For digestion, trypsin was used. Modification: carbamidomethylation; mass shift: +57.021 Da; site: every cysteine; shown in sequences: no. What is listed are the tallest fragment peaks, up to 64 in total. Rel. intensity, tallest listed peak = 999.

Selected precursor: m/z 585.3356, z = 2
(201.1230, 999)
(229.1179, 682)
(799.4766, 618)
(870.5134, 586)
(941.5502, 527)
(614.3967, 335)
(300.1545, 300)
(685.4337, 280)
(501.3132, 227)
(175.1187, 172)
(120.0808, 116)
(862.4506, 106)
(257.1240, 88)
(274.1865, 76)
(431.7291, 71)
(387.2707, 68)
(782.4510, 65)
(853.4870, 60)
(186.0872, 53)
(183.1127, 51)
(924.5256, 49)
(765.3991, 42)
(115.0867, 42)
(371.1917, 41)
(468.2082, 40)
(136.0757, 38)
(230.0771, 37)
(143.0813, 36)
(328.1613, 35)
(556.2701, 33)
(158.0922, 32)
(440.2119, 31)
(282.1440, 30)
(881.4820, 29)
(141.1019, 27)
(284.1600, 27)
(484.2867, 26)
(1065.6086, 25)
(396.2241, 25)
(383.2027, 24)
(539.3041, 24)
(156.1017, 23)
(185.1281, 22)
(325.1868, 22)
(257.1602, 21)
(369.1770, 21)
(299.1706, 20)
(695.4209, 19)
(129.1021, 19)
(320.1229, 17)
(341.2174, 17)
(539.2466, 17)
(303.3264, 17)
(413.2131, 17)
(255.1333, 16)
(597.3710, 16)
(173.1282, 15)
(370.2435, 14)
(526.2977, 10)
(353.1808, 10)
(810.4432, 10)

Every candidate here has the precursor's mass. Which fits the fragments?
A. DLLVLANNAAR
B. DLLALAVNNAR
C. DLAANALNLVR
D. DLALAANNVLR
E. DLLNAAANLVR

C - DLAANALNLVR. Matched fragment ions of the b and y series: 5 for A, 5 for B, 13 for C, 7 for D and 6 for E.

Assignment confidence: confident
Fragment assignments:
internal-AA-CO: 115.0867
internal-AA: 143.0813
y_1-NH3: 158.0922
y_1: 175.1187
internal-LA: 185.1281
internal-AN: 186.0872
a_2: 201.1230
b_2: 229.1179
internal-AAN: 257.1240
y_2-NH3: 257.1602
y_2: 274.1865
b_3-H2O: 282.1440
internal-NAL: 299.1706
b_3: 300.1545
internal-AANA: 328.1613
internal-LNL: 341.2174
b_4-H2O: 353.1808
y_3-NH3: 370.2435
b_4: 371.1917
y_3: 387.2707
internal-NALN: 413.2131
b_5-NH3: 468.2082
y_4-NH3: 484.2867
y_4: 501.3132
b_6-NH3: 539.2466
b_6: 556.2701
y_5-NH3: 597.3710
y_5: 614.3967
y_6: 685.4337
y_7-NH3: 782.4510
y_7: 799.4766
y_8-NH3: 853.4870
y_8: 870.5134
y_9-NH3: 924.5256
y_9: 941.5502